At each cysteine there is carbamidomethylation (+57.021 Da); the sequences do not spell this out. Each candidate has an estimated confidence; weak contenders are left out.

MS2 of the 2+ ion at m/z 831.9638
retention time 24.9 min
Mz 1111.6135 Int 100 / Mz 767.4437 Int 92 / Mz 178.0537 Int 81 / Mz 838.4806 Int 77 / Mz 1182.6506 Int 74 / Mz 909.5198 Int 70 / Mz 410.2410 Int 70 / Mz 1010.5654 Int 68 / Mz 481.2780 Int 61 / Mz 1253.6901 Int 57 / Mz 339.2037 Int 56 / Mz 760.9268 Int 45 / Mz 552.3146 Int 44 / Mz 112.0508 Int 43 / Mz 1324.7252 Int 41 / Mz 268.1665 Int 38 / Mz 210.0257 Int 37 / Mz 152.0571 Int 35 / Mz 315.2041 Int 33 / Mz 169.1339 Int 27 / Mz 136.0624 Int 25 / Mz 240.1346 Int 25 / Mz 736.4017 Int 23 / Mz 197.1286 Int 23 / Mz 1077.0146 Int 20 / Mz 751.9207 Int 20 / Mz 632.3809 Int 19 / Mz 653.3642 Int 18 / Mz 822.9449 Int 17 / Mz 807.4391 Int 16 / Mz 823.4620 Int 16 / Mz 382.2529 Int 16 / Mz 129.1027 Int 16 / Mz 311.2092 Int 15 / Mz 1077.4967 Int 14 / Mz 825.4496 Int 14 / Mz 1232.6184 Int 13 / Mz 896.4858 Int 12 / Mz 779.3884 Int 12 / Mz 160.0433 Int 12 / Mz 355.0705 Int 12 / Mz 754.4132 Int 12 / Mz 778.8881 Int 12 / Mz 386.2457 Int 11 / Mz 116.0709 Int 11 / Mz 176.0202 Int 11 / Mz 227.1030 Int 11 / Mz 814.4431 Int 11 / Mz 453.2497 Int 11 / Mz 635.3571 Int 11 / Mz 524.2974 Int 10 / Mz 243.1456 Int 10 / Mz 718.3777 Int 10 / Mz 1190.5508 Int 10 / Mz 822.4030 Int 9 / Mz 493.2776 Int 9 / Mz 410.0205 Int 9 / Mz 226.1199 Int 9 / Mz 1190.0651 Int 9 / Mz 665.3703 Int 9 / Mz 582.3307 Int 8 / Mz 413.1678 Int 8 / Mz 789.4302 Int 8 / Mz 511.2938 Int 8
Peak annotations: 315.2041 is y3; 767.4437 is y9; 838.4806 is y10; 909.5198 is y11; 1010.5654 is y12; 1111.6135 is y13; 1182.6506 is y14; 1253.6901 is y15; 1324.7252 is y16; 760.9268 is y18^2; 240.1346 is b3; 339.2037 is b4; 410.2410 is b5; 481.2780 is b6; 552.3146 is b7; 653.3642 is b8; 754.4132 is b9; 825.4496 is b10; 896.4858 is b11; 129.1027 is y1-H2O; 511.2938 is y6-NH3; 582.3307 is y7-NH3; 751.9207 is y18-H2O^2; 635.3571 is b8-H2O; 736.4017 is b9-H2O; 807.4391 is b10-H2O; 311.2092 is a4; 169.1339 is int PV-CO; 197.1286 is int PV; 268.1665 is int APV; 453.2497 is int PAAAAA
Best hit: AAPVAAATTAAPAAAAAPAK
ID confidence: firm, 99%
Also possible: n/a
Modifications: none
Chemical formula: C73H123N21O23
Calculated mass: 1661.9101 Da
Precursor mass error: +1.8 ppm
Explained intensity: 68%
Cleavages seen: 11 of 19
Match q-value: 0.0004
Protein's organism: Homo sapiens
Measured neutral mass: 1661.913 Da
Cleavage: one end was not made by the enzyme

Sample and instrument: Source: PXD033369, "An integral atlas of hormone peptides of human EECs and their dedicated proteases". Sample source (organism): Homo sapiens. Experimental condition: genotype: wild type. For digestion, trypsin was used. Spectra from Orbitrap Exploris 480.